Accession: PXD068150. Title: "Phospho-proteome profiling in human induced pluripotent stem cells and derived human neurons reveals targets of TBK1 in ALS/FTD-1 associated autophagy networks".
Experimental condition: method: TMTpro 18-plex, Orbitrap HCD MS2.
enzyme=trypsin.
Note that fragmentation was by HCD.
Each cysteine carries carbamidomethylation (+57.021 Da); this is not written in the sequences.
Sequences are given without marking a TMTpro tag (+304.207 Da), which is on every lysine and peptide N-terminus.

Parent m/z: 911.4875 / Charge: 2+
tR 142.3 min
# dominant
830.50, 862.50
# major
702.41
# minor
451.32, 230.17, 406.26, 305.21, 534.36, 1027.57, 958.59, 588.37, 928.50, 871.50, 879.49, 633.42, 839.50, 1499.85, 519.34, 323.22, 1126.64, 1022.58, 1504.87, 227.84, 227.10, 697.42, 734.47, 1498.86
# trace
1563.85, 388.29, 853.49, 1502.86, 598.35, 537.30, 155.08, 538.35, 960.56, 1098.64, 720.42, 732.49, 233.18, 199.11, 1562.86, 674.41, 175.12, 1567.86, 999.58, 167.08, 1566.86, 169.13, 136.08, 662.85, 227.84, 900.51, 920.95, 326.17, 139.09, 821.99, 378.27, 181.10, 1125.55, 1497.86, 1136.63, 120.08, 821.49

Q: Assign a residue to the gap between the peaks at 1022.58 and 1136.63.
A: The two peaks differ by 114.05; this matches asparagine (N), residue mass 114.04.

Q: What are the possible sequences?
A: TIS[Phospho]NPEVVM[Oxidation]K
Est. probability: 99%
Alternative assignments: none in contention

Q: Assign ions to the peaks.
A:
  305.21 whole tag
  326.17 int(PEV)
  378.27 a1
  406.26 b1
  451.32 y1
  519.34 b2
  534.36 y2-64
  588.37 b3-98
  598.35 y2
  633.42 y3-64
  697.42 y3
  702.41 b4-98
  732.49 y4-64
  862.50 precursor-98^2
  879.49 precursor-64^2
  928.50 b6-98
  958.59 y6-64
  1022.58 y6
  1027.57 b7-98
  1125.55 b7
  1126.64 b8-98
  1136.63 y7

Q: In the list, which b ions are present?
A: b1, b2 and b7.

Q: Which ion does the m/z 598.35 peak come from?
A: Peak m/z 598.35 -> y2: the last 2 residues (MK), charge 1+.

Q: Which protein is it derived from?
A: Afadin (AFDN, P55196), residues 214 to 223.